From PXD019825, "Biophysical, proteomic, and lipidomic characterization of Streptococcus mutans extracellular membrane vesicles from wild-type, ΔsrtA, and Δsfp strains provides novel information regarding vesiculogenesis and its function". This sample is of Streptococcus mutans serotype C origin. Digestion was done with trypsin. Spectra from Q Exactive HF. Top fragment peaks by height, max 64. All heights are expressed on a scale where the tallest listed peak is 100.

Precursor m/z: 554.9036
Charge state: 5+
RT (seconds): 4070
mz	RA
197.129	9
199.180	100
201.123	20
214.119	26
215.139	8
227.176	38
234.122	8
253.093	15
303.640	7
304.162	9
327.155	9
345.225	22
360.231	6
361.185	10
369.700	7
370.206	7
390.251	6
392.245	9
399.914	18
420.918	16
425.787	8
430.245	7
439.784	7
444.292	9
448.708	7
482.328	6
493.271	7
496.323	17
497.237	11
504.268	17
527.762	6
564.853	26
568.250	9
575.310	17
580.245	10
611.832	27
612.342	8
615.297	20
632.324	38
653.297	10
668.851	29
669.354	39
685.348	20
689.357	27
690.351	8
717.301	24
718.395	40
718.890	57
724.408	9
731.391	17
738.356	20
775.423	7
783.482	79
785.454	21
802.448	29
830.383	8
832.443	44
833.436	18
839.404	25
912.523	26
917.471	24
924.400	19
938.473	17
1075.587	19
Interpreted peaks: 345.225 is y(3), 575.310 is y(5), 689.357 is y(6), 802.448 is y(7), 917.471 is y(8), 527.762 is y(9)(2+), 685.348 is y(12)(2+), 390.251 is b(7)(2+), 439.784 is b(8)(2+), 496.323 is b(9)(2+), 564.853 is b(10)(2+), 430.245 is b(11)(3+), 785.454 is b(14)(2+), 938.473 is y(16)-17(2+)
Call: VRKPNALVLHC(+57.02)LPAFHDLNTEIGR
Probability correct: 99%
Explained intensity: 20% | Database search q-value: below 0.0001 | Protein: Ornithine carbamoyltransferase (argF, Q8DVC9) | Location: 256-279
Probably mixed in: LIVNFYEPNKGIVR (3+, m/z 554.65): 227.176 is b(2), 444.292 is y(4), 783.482 is y(7), 912.523 is y(8), 1075.587 is y(9)